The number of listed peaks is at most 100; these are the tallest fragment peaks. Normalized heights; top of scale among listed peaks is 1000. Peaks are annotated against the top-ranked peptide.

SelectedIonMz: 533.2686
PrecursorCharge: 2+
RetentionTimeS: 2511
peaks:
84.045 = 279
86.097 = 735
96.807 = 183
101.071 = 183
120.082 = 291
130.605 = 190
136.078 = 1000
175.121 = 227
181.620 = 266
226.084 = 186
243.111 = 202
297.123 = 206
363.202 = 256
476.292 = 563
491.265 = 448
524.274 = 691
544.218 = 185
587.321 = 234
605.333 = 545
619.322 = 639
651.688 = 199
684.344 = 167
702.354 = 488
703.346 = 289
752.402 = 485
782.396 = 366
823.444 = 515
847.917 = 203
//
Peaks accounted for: Imm-E-H2O at 84.045, Imm-L/I at 86.097, a(1) at 101.071, Imm-F at 120.082, y(1) at 175.121, b(2)-NH3 at 226.084, b(2) at 243.111, b(3)-NH3 at 297.123, y(3) at 363.202, y(4) at 476.292, prec-H2O++ at 524.274, y(5)-H2O at 587.321, y(5) at 605.333, b(6) at 703.346, y(6) at 752.402, y(7) at 823.444
Peptide: QNAFELSTR [near certain, 99%]
Mods: none | Elemental formula: C45H72N14O16 | Calculated mass: 1064.5251 Da | Intensity explained: 58% | Bond coverage: 6 of 8 | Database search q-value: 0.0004 | Observed mass: 1064.523 Da

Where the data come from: Sampled organism(s): Arabidopsis thaliana. Sample details: genotype: DCS2 overexpression (YFP tag); treatment: immunoprecipitation bait DCS2 (YFP tag). The proteins were cleaved with trypsin. Peptides were fragmented with HCD and the spectra were recorded on Orbitrap Fusion.